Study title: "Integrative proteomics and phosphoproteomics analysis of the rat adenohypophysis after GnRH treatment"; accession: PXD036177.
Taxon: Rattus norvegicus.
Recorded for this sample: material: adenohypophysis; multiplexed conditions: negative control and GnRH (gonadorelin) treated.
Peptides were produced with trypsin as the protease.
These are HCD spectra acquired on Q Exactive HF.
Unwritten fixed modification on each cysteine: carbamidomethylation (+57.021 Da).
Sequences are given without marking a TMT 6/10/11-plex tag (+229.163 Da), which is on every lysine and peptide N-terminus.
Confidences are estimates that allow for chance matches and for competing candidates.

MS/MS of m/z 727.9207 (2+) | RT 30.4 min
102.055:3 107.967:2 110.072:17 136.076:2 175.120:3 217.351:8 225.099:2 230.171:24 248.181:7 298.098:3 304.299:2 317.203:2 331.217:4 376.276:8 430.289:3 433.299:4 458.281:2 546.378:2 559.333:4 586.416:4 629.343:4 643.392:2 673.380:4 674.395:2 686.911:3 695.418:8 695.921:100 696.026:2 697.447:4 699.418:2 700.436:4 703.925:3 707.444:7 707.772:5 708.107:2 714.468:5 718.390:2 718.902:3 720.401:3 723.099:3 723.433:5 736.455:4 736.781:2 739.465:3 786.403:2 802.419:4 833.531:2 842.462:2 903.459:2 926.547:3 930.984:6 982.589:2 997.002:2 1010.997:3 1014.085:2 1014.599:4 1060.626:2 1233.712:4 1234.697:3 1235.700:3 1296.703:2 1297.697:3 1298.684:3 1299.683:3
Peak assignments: 376.276 [y1 +K]; 433.299 [y2 +G]; 546.378 [y3 +L]; 833.531 [y6 +SSL]; 331.217 [b1 +T]; 1060.626 [y9-CH4SO]; 695.921 [p-CH4SO++]; 230.171 [intact tag]
Proposed sequence: TSGM[Oxidation]SSLLGK - fairly high, 90%
Formula: C56[13C]8H113N13[15N]2O20S
Calculated monoisotopic mass: 1453.8216 Da
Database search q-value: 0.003
Residues whose order the peaks leave open: S2-M4, S5-L7